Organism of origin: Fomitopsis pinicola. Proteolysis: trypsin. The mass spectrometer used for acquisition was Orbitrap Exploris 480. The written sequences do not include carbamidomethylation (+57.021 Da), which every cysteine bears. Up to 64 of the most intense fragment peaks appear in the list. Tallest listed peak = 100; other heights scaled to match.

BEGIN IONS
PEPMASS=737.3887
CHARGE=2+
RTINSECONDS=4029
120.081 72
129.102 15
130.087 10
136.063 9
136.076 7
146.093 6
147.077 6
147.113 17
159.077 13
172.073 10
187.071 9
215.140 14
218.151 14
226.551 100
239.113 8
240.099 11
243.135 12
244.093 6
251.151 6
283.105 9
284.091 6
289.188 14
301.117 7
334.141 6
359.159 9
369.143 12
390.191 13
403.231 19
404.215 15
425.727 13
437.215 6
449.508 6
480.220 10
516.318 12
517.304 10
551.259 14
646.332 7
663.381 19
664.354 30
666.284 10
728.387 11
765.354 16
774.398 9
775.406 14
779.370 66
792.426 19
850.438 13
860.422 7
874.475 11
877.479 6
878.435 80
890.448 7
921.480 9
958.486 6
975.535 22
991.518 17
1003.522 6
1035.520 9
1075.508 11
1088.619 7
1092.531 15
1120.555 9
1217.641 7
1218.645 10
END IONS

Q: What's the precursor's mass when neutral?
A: 1472.763 Da; that is (m/z − 1.00728) times 2.

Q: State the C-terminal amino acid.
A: Asparagine (N).

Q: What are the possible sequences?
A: QQEITVFRIPEN
Match probability: 99%

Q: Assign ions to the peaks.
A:
* 120.081 = Imm-F
* 239.113 = b_2-18
* 240.099 = b_2-17
* 244.093 = y_2-18
* 359.159 = y_3
* 369.143 = b_3-17
* 664.354 = y_11-18^2+
* 728.387 = p-18^2+
* 775.406 = y_6
* 874.475 = y_7
* 958.486 = y_8-17
* 975.535 = y_8
* 1088.619 = y_9
* 1217.641 = y_10
* 1218.645 = y_10 isotope
Probably co-isolated: LGEHNIDVLEGNEQFINAAK, charge 3, m/z 737.71; its peaks: y_1 147.113, y_2 218.151, y_3 289.188, y_4 403.231, b_4 437.215, y_5 516.318, b_5 551.259, y_6 663.381, b_7 779.370, b_8 878.435, b_9 991.518